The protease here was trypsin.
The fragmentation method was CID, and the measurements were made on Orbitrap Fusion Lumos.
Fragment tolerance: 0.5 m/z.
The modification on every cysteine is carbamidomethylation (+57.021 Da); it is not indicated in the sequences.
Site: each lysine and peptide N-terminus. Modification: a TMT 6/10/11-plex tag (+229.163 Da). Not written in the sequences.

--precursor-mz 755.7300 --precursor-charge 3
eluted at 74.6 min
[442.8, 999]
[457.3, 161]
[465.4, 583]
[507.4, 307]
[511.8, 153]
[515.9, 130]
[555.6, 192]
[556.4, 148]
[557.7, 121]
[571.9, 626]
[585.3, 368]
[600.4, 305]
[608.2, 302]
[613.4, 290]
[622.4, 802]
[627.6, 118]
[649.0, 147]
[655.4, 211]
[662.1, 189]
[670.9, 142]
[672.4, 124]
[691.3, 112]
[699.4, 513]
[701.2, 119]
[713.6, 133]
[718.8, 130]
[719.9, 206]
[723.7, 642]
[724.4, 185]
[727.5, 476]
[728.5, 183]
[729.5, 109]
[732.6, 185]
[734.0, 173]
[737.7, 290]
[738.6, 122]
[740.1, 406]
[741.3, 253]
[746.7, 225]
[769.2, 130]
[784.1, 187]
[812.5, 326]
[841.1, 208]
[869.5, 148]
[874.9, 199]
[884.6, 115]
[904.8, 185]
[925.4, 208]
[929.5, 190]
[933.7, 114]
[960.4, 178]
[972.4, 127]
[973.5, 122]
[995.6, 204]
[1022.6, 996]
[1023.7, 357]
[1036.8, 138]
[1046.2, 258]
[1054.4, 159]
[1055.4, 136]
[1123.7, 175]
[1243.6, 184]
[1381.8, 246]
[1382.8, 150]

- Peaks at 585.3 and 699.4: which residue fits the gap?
  Subtraction gives 114.1, which matches the residue mass of asparagine (N) (114.0).

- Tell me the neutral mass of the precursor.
  Using (m/z − 1.00728) × 3, the mass is 2264.168 Da.

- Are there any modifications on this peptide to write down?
  None.

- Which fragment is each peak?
  442.8: b6^2+; 457.3: y5; 507.4: b7^2+; 511.8: y11^2+; 571.9: b8^2+; 585.3: y7; 622.4: b9^2+; 662.1: b10-18^2+; 670.9: b10^2+; 672.4: b4; 691.3: y14^2+; 699.4: y8; 727.5: b11^2+; 784.1: b12^2+; 812.5: y9; 841.1: b13^2+; 869.5: b14^2+; 884.6: b6; 933.7: b16^2+; 995.6: b7-18; 1022.6: y11; 1023.7: y11 M+1; 1046.2: b19^2+; 1123.7: y12; 1243.6: b9; 1381.8: y14; 1382.8: y14 M+1

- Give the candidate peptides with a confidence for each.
  1. RTGQPDEETPLLNGAGPGAR | 99%